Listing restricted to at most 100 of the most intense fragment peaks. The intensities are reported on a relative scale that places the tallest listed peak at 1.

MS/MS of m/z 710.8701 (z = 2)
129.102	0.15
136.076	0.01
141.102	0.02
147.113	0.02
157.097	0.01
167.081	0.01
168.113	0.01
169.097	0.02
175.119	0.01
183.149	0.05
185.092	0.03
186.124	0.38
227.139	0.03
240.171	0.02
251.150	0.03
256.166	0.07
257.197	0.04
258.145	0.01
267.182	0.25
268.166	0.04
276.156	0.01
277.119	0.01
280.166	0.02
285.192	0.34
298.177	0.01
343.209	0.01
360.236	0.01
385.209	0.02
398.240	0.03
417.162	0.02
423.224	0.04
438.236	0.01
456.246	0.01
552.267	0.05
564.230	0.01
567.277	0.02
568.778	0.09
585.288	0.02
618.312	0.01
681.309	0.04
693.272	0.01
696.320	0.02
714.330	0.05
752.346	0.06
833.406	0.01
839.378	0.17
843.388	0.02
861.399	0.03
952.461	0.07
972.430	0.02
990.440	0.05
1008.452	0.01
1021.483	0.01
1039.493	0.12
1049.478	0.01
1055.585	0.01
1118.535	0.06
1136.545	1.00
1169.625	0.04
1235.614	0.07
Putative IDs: {"GKVPSISAEEFEK": "firm, 99%"}
Calculated mass: 1419.7246 Da | Explained intensity: 84% | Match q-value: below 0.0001 | Source protein: OsmC family protein (Fjoh_2586, A5FGQ2) | Residues: 100-112 | Measured neutral mass: 1419.726 Da | Residues whose order the peaks leave open: G1-K2
Assignments: 129.102 y1-H2O | 147.113 y1 | 157.097 internal-PS-CO | 167.081 internal-PS-H2O | 168.113 b2-H2O | 169.097 b2-NH3 | 185.092 internal-PS | 186.124 b2 | 257.197 a3 | 258.145 y2-H2O | 267.182 b3-H2O | 268.166 b3-NH3 | 276.156 y2 | 277.119 internal-EF | 280.166 internal-PSI-H2O | 285.192 b3 | 298.177 internal-PSI | 385.209 internal-PSIS | 417.162 internal-SAEE | 423.224 y3 | 456.246 internal-PSISA | 552.267 y4 | 568.778 y10++ | 585.288 internal-PSISAE | 618.312 y11++ | 681.309 y5 | 752.346 y6 | 839.378 y7 | 952.461 y8 | 1021.483 y9-H2O | 1039.493 y9 | 1118.535 y10-H2O | 1136.545 y10 | 1235.614 y11

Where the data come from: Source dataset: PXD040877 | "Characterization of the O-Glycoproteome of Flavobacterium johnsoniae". The biological source of the sample is Flavobacterium johnsoniae UW101. Sample details: strain: UW101; extract: SDS-PAGE gel bands, trypsin digest. Proteins were proteolysed with trypsin. Run on Orbitrap Fusion Lumos.